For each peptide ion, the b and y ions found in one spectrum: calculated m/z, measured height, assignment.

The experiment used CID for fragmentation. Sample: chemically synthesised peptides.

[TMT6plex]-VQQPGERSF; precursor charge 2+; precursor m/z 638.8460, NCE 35
    [253.1183,60] "y2"
    [329.2386,370] "b1"
    [346.6718,50] "y6(2+)"
    [409.2194,370] "y3"
    [410.7010,60] "y7(2+)"
    [457.2972,380] "b2"
    [474.7303,140] "y8(2+)"
    [512.7905,829] "b7(2+)"
    [538.2620,50] "y4"
    [556.3065,470] "b8(2+)"
    [585.3558,999] "b3"
    [595.2834,70] "y5"
    [682.4086,20] "b4"
    [692.3362,759] "y6"
    [739.4300,120] "b5"
    [820.3948,130] "y7"
    [868.4726,579] "b6"
    [948.4534,440] "y8"

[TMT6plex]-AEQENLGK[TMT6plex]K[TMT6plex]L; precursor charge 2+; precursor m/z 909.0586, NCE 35
    [301.2073,50] "b1"
    [430.2499,170] "b2"
    [489.3598,130] "y2"
    [508.8653,20] "y5(2+)"
    [558.3085,120] "b3"
    [565.8867,100] "y6(2+)"
    [630.4080,40] "y7(2+)"
    [664.8824,100] "b8(2+)"
    [687.3511,280] "b4"
    [694.4373,230] "y8(2+)"
    [758.9586,160] "y9(2+)"
    [801.3940,330] "b5"
    [843.5113,999] "b9(2+)"
    [846.6177,100] "y3"
    [903.6392,200] "y4"
    [914.4781,70] "b6"
    [971.4995,90] "b7"
    [1016.7232,160] "y5"
    [1130.7661,310] "y6"
    [1259.8087,140] "y7"
    [1328.7574,160] "b8"
    [1387.8673,160] "y8"
    [1516.9099,80] "y9"

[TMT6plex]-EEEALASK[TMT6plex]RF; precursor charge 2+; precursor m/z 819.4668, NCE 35
    [322.1874,10] "y2"
    [359.2128,350] "b1"
    [475.8029,10] "y6(2+)"
    [488.2554,200] "b2"
    [511.3214,130] "y7(2+)"
    [575.8427,140] "y8(2+)"
    [617.2980,340] "b3"
    [640.3640,240] "y9(2+)"
    [658.8768,130] "b8(2+)"
    [679.4453,120] "y3"
    [688.3351,230] "b4"
    [736.9273,999] "b9(2+)"
    [766.4773,140] "y4"
    [801.4192,669] "b5"
    [837.5144,160] "y5"
    [872.4563,110] "b6"
    [950.5984,130] "y6"
    [959.4883,30] "b7"
    [1021.6356,270] "y7"
    [1150.6782,170] "y8"
    [1279.7208,150] "y9"
    [1316.7462,30] "b8"